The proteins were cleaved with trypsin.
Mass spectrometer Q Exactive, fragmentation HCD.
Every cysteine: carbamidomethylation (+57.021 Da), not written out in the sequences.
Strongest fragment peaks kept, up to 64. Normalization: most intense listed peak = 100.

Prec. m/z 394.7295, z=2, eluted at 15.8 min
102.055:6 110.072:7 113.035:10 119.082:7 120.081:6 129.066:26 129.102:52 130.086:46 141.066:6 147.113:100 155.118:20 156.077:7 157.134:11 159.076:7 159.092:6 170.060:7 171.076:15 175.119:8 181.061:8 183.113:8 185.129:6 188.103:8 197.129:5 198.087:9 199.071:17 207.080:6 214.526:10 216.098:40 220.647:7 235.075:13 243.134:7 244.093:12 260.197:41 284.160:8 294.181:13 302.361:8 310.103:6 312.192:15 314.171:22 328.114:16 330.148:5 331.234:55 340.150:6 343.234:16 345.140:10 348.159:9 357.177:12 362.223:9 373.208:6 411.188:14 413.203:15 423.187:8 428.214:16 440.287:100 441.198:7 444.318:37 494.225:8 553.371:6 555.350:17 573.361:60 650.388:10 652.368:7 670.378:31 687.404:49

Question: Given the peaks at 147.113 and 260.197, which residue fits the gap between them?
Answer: A residue mass of 113.084, that of leucine or isoleucine (L/I), matches the observed gap of 113.084.

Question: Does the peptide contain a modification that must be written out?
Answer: No.

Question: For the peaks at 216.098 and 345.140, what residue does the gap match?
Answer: The spacing of 129.042 matches glutamate (E), whose residue mass is 129.043.

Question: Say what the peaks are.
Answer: y1 (147.113) | y2 (260.197) | y3 (331.234) | y4 (444.318) | y5 (573.361) | y6 (687.404) | b2 (216.098) | b3 (345.140) | y1-H2O (129.102) | y1-NH3 (130.086) | y5-H2O (555.350) | y6-NH3 (670.378) | b2-H2O (198.087) | b2-NH3 (199.071) | b3-NH3 (328.114) | b4-NH3 (441.198) | a2 (188.103) | int. LA-CO (157.134) | int. LA (185.129) | int. EL (243.134) | int. NE (244.093) | int. ELA (314.171) | int. NEL (357.177) | int. NELA (428.214) | imm E (102.055)

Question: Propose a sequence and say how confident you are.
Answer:
1. TNELAIK (confidence 0.99)